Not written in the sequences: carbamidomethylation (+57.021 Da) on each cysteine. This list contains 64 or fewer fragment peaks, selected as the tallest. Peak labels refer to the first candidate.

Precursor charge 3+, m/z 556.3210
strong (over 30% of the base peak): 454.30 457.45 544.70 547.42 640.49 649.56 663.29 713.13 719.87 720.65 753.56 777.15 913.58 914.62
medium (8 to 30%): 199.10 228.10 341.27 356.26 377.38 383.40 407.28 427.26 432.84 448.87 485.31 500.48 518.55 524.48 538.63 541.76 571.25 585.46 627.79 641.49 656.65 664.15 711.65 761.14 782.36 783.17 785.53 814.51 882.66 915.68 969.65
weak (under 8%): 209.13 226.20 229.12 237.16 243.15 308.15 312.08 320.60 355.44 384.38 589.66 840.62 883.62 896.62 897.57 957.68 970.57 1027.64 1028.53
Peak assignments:
mz,ion
640.49,y6
713.13,y13^2
777.15,y14^2
457.45,b4
914.62,b8
753.56,y7
454.30,y4
656.65,y12^2
711.65,b13^2
641.49,y6+i
761.14,b14^2
518.55,y14^3
448.87,b8-H2O^2
882.66,y8
585.46,b5
915.68,b8+i
969.65,y9
785.53,b7
377.38,y7^2
485.31,y9^2
356.26,b3
432.84,y8-H2O^2
541.76,y10^2
383.40,y3
897.57,b8-NH3
243.15,b2
883.62,y8+i
970.57,y9+i
1027.64,b9
226.20,b2-NH3
896.62,b8-H2O
1028.53,b9+i
Best candidate: NKLTQLSEISVAHVK [very strong]
PTMs: none | Formula: C73H127N21O23 | Monoisotopic mass: 1665.9414 Da | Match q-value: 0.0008 | Protein's organism: Staphylococcus aureus | Measured neutral mass: 1665.941 Da | Order not shown by the fragments: S10-V11

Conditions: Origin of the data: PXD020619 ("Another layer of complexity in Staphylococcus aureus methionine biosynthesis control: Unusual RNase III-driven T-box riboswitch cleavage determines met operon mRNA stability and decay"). Derived from Staphylococcus aureus subsp. aureus str. Newman. Recorded for this sample: strain: Newman; material: cells; medium: chemically defined medium without methionine; treatment: methionine addition after methionine deprivation; dose: 10 mM methionine. Enzyme: trypsin. Low-resolution MS/MS; allow 0.5 m/z on fragment masses.